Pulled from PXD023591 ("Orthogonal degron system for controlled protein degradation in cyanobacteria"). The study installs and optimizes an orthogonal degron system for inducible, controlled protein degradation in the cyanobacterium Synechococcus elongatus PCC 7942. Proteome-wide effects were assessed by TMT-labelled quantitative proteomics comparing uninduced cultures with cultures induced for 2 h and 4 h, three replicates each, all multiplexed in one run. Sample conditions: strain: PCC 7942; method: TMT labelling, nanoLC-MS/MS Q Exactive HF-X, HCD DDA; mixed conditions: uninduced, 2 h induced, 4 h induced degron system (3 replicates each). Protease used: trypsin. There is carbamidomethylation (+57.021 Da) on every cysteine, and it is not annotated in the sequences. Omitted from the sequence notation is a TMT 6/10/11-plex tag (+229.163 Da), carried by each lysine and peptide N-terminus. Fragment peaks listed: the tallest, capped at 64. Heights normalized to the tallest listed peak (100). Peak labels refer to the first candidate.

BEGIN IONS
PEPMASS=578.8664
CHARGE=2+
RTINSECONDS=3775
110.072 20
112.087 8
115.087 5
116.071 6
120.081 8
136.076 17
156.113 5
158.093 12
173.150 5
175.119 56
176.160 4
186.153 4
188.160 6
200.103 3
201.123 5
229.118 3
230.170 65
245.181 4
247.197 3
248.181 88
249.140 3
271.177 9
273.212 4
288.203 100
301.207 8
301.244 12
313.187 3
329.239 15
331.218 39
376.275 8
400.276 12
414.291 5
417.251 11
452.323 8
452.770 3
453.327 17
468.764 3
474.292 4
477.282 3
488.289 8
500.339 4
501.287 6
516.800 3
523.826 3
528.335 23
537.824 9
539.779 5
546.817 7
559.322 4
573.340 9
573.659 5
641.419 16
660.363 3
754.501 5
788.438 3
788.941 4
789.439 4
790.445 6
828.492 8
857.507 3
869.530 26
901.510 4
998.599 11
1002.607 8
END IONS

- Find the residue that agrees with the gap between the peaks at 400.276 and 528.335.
  Observed 128.059, residue mass 128.059, matched to glutamine (Q).

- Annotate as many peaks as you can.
  175.119 is y1, 288.203 is y2, 828.492 is y7, 329.239 is b1, 400.276 is b2, 528.335 is b3, 641.419 is b4, 754.501 is b5, 869.530 is b6, 158.093 is y1-17, 271.177 is y2-17, 301.244 is a1, 500.339 is a3, 313.187 is AQL internal, 112.087 is R-17 immonium, 230.170 is tag ion

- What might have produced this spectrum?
  1) VAQLIDLR (99%)

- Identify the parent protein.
  ATP phosphoribosyltransferase (hisG, Q31Q54), residues 82 to 89.

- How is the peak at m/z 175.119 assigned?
  m/z 175.119 is y1: the last residue (R), charge 1+.

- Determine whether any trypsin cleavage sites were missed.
  Missed sites: 0.